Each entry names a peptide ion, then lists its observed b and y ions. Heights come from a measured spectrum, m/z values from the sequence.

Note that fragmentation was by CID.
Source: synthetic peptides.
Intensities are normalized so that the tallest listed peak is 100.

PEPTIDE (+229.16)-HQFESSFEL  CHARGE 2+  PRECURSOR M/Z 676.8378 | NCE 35
<peaks>
  261.145[2.0] [y2]
  367.229[3.0] [b1]
  386.203[3.0] [b4 2+]
  408.213[1.0] [y3]
  429.719[4.0] [b5 2+]
  473.235[6.0] [b6 2+]
  495.245[3.0] [y4]
  546.769[7.0] [b7 2+]
  582.277[2.0] [y5]
  611.291[100.0] [b8 2+]
  642.356[3.0] [b3]
  771.399[8.0] [b4]
  858.431[6.0] [b5]
  945.463[8.0] [b6]
  1092.531[9.0] [b7]
</peaks>

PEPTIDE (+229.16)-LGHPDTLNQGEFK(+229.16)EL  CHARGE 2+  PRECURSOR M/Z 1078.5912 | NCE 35
<peaks>
  343.254[3.0] [b1]
  400.276[4.0] [b2]
  537.335[20.0] [b3]
  618.402[3.0] [y3]
  634.387[1.0] [b4]
  749.414[25.0] [b5]
  761.901[2.0] [y11 2+]
  765.471[8.0] [y4]
  810.428[2.0] [y12 2+]
  850.462[100.0] [b6]
  878.957[1.0] [y13 2+]
  894.513[2.0] [y5]
  907.468[3.0] [y14 2+]
  948.523[14.0] [b13 2+]
  951.535[8.0] [y6]
  963.546[4.0] [b7]
  1013.044[25.0] [b14 2+]
  1193.636[9.0] [y8]
  1205.648[4.0] [b9]
  1262.669[1.0] [b10]
  1306.720[3.0] [y9]
  1391.712[6.0] [b11]
  1407.768[20.0] [y10]
  1522.795[2.0] [y11]
  1538.780[2.0] [b12]
  1619.848[32.0] [y12]
  1756.907[2.0] [y13]
  1813.928[4.0] [y14]
</peaks>

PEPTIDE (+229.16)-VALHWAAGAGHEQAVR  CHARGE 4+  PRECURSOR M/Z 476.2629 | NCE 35
<peaks>
  175.119[7.0] [y1]
  274.187[3.0] [y2]
  325.713[70.0] [b4 2+]
  329.239[4.0] [b1]
  345.224[8.0] [y3]
  370.196[10.0] [y6 2+]
  398.707[8.0] [y7 2+]
  400.276[9.0] [b2]
  418.211[6.0] [y12 3+]
  418.753[40.0] [b5 2+]
  434.225[34.0] [y8 2+]
  454.271[49.0] [b6 2+]
  462.736[30.0] [y9 2+]
  463.897[21.0] [y13 3+]
  489.790[17.0] [b7 2+]
  498.254[55.0] [y10 2+]
  513.360[68.0] [b3]
  518.300[9.0] [b8 2+]
  519.942[12.0] [b13 3+]
  525.271[10.0] [y15 3+]
  533.773[83.0] [y11 2+]
  543.621[11.0] [b14 3+]
  553.819[7.0] [b9 2+]
  582.330[40.0] [b10 2+]
  602.326[30.0] [y5]
  626.813[100.0] [y12 2+]
  650.419[55.0] [b4]
  695.342[2.0] [y13 2+]
  715.381[2.0] [b12 2+]
  739.385[4.0] [y6]
  779.410[1.0] [b13 2+]
  796.406[9.0] [y7]
  814.928[2.0] [b14 2+]
  867.443[2.0] [y8]
  924.465[3.0] [y9]
  995.502[2.0] [y10]
</peaks>

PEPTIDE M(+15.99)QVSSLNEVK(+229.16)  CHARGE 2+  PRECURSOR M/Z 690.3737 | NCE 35
<peaks>
  276.101[17.3] [b2]
  375.170[38.7] [b3]
  376.276[77.3] [y1]
  416.260[1.3] [y5 2+]
  462.202[10.7] [b4]
  475.344[41.3] [y2]
  549.234[5.3] [b5]
  552.827[4.0] [y8 2+]
  604.387[26.7] [y3]
  616.856[4.0] [y9 2+]
  662.318[21.3] [b6]
  718.430[50.7] [y4]
  776.361[8.0] [b7]
  831.514[22.7] [y5]
  905.403[18.7] [b8]
  918.546[30.7] [y6]
  1004.472[40.0] [b9]
  1005.578[100.0] [y7]
  1104.646[28.0] [y8]
  1232.705[1.3] [y9]
</peaks>

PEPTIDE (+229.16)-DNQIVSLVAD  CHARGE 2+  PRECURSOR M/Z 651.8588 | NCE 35
<peaks>
  304.150[25.0] [y3]
  504.266[50.0] [y5]
  587.299[50.0] [b3]
  603.335[37.5] [y6]
  700.383[25.0] [b4]
  799.451[100.0] [b5]
  886.483[37.5] [b6]
  999.567[75.0] [b7]
</peaks>

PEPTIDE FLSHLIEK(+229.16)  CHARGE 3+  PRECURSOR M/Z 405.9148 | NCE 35
<peaks>
  253.163[1.0] [y2 2+]
  261.160[9.0] [b2]
  299.671[1.0] [b5 2+]
  309.705[2.0] [y3 2+]
  356.213[8.0] [b6 2+]
  366.247[1.0] [y4 2+]
  376.276[10.0] [y1]
  420.734[3.0] [b7 2+]
  434.776[1.0] [y5 2+]
  478.292[100.0] [y6 2+]
  485.251[1.0] [b4]
  505.318[20.0] [y2]
  534.834[18.0] [y7 2+]
  598.335[4.0] [b5]
  618.402[3.0] [y3]
  711.419[2.0] [b6]
  731.486[2.0] [y4]
</peaks>

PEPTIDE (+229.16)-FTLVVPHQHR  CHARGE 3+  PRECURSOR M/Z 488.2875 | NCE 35
<peaks>
  175.119[4.0] [y1]
  289.151[18.0] [y4 2+]
  312.178[4.0] [y2]
  337.678[100.0] [y5 2+]
  377.239[1.0] [b1]
  387.212[9.0] [y6 2+]
  436.746[2.0] [y7 2+]
  440.236[17.0] [y3]
  478.286[4.0] [b2]
  512.313[4.0] [b7 2+]
  543.812[2.0] [y9 2+]
  576.342[3.0] [b8 2+]
  577.295[16.0] [y4]
  591.370[24.0] [b3]
  644.872[9.0] [b9 2+]
  674.348[79.0] [y5]
  690.439[66.0] [b4]
  773.417[4.0] [y6]
  789.507[51.0] [b5]
</peaks>

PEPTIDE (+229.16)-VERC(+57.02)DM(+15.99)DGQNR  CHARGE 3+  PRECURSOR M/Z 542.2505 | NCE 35
<peaks>
  445.224[100.0] [b5 2+]
  458.281[9.1] [b2]
  474.242[63.6] [y4]
  576.255[63.6] [b7 2+]
  668.795[9.1] [b9 2+]
  725.816[9.1] [b10 2+]
  736.304[27.3] [y6]
</peaks>

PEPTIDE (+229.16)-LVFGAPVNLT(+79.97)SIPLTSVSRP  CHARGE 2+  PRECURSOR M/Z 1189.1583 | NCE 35
<peaks>
  343.254[2.0] [b1]
  442.323[5.0] [b2]
  545.304[1.0] [y5]
  589.391[3.0] [b3]
  646.352[7.0] [y6]
  717.450[14.0] [b5]
  759.436[2.0] [y7]
  782.411[1.0] [y14 2+]
  814.502[1.0] [b6]
  856.489[23.0] [y8]
  913.571[3.0] [b7]
  969.573[4.0] [y9]
  1018.035[1.0] [y19 2+]
  1027.614[3.0] [b8]
  1056.605[13.0] [y10]
  1131.627[26.0] [b19 2+]
  1140.698[100.0] [b9]
  1464.746[1.0] [y13]
  1521.828[4.0] [b12]
  1563.814[4.0] [y14]
  1660.867[4.0] [y15]
  1788.926[1.0] [y17]
  1935.994[1.0] [y18]
</peaks>

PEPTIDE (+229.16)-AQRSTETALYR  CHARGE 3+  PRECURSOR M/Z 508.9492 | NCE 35
<peaks>
  175.119[43.5] [y1]
  226.137[1.4] [y3 2+]
  261.655[2.9] [y4 2+]
  293.187[29.0] [b3 2+]
  301.207[13.0] [b1]
  336.703[10.1] [b4 2+]
  338.182[18.8] [y2]
  376.701[1.4] [y6 2+]
  387.227[15.9] [b5 2+]
  427.224[4.3] [y7 2+]
  429.266[30.4] [b2]
  451.266[58.0] [y3]
  470.740[15.9] [y8 2+]
  502.272[89.8] [b7 2+]
  522.303[27.5] [y4]
  537.791[92.8] [b8 2+]
  548.791[7.2] [y9 2+]
  585.367[10.1] [b3]
  594.333[100.0] [b9 2+]
  612.820[7.2] [y10 2+]
  623.351[58.0] [y5]
  672.399[2.9] [b4]
  675.864[91.3] [b10 2+]
  752.394[20.3] [y6]
  853.441[15.9] [y7]
  902.489[1.4] [b6]
  940.473[17.4] [y8]
  1074.574[4.3] [b8]
  1187.658[7.2] [b9]
</peaks>

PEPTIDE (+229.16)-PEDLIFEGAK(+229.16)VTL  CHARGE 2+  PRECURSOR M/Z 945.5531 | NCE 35
<peaks>
  456.266[15.0] [b2]
  473.792[3.0] [y7 2+]
  571.292[100.0] [b3]
  660.410[1.0] [y10 2+]
  684.377[36.0] [b4]
  689.476[9.0] [y4]
  717.924[2.0] [y11 2+]
  760.513[9.0] [y5]
  779.948[89.0] [b10 2+]
  782.445[2.0] [y12 2+]
  797.461[48.0] [b5]
  817.534[39.0] [y6]
  829.482[72.0] [b11 2+]
  880.006[48.0] [b12 2+]
  946.577[1.0] [y7]
  1073.572[36.0] [b7]
  1093.646[48.0] [y8]
  1130.593[9.0] [b8]
  1201.630[13.0] [b9]
  1206.729[26.0] [y9]
  1319.814[73.0] [y10]
  1434.841[13.0] [y11]
  1563.883[2.0] [y12]
</peaks>

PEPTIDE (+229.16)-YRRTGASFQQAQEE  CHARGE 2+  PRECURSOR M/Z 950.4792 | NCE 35
<peaks>
  393.234[2.0] [b1]
  549.335[4.0] [b2]
  584.825[4.0] [b8 2+]
  604.257[1.0] [y5]
  648.854[8.0] [b9 2+]
  705.436[5.0] [b3]
  712.883[12.0] [b10 2+]
  732.316[2.0] [y6]
  748.402[15.0] [b11 2+]
  754.366[3.0] [y13 2+]
  806.483[3.0] [b4]
  812.431[24.0] [b12 2+]
  863.505[48.0] [b5]
  876.953[100.0] [b13 2+]
  879.384[5.0] [y7]
  934.542[3.0] [b6]
  1094.475[1.0] [y10]
  1168.642[1.0] [b8]
  1195.523[1.0] [y11]
  1296.701[1.0] [b9]
  1351.624[7.0] [y12]
</peaks>

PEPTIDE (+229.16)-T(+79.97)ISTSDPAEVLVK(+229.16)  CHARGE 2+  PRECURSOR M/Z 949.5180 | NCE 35
<peaks>
  376.276[17.0] [y1]
  411.184[6.0] [b1]
  444.292[2.0] [y6 2+]
  475.344[7.0] [y2]
  524.268[3.0] [b2]
  550.332[6.0] [y8 2+]
  588.428[9.0] [y3]
  593.848[3.0] [y9 2+]
  611.300[1.0] [b3]
  644.372[2.0] [y10 2+]
  687.497[6.0] [y4]
  712.348[2.0] [b4]
  744.430[2.0] [y12 2+]
  799.380[3.0] [b5]
  816.539[36.0] [y5]
  887.576[21.0] [y6]
  914.407[48.0] [b6]
  984.629[100.0] [y7]
  1082.497[1.0] [b8]
  1099.656[6.0] [y8]
  1186.688[9.0] [y9]
  1211.539[2.0] [b9]
  1287.736[7.0] [y10]
  1310.608[3.0] [b10]
  1374.768[12.0] [y11]
  1423.692[2.0] [b11]
  1487.852[9.0] [y12]
  1522.760[4.0] [b12]
</peaks>